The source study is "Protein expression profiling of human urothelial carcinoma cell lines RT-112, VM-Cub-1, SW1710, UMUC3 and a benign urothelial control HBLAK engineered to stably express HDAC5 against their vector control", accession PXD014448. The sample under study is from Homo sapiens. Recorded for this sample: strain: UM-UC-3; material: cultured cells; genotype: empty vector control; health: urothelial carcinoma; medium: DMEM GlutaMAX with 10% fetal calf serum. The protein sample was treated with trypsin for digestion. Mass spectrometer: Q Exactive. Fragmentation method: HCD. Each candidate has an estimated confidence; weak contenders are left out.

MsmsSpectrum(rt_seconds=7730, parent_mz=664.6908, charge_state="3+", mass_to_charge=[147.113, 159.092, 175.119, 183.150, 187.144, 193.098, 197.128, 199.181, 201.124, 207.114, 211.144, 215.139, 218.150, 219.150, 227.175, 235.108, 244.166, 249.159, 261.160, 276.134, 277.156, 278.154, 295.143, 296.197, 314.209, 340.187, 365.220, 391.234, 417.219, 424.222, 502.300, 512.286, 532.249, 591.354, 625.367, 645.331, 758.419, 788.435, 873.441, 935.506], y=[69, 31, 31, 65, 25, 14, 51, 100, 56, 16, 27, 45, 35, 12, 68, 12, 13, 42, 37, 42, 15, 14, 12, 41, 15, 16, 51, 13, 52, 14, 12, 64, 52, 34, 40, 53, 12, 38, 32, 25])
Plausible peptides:
1. LIFQPIEESFYIFFAK - 99%
PTMs: none | Organism: Homo sapiens | Precursor neutral mass: 1991.051 Da
Ion assignments: a_2 = 199.181; y_1 = 147.113; b_2 = 227.175; y_4 = 512.286; y_2-17 = 201.124; y_3 = 365.220; y_5 = 625.367; y_6 = 788.435; y_2 = 218.150; y_7 = 935.506; int PIE = 340.187; int FYI = 424.222; b_4 = 502.300